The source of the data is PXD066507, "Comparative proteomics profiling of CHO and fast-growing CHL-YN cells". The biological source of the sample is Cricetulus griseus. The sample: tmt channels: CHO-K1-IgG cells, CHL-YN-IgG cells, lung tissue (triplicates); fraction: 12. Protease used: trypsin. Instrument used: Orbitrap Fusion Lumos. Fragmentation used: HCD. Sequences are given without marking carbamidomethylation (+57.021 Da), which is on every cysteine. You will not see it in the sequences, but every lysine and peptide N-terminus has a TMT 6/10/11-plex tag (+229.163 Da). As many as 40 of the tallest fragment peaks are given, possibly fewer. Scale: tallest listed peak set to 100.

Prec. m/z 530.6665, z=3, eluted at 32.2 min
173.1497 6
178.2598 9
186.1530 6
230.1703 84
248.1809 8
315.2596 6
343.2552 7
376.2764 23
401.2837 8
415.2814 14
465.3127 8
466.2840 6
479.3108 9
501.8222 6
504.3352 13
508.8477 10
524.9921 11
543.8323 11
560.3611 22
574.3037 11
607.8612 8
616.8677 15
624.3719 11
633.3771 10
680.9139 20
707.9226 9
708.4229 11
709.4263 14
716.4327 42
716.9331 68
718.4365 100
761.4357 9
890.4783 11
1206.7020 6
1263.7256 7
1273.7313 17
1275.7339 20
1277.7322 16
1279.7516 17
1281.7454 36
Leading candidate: LKEQEQK
Estimated confidence: 0.99
Alternative assignments: n/a
Formula: C62[13C]12H127N14[15N]3O20
Monoisotopic mass: 1588.9757 Da
Mass error: +1.2 ppm
Explained intensity: 32%
Residues the ladder does not order: none
Ion assignments: 230.1703 = whole tag, 315.2596 = a1+, 343.2552 = b1+, 376.2764 = y1+, 415.2814 = b3++, 479.3108 = b4++, 504.3352 = y2+, 524.9921 = precursor-NH3+++, 543.8323 = b5++, 607.8612 = b6++, 624.3719 = y6++, 633.3771 = y3+, 761.4357 = y4+, 890.4783 = y5+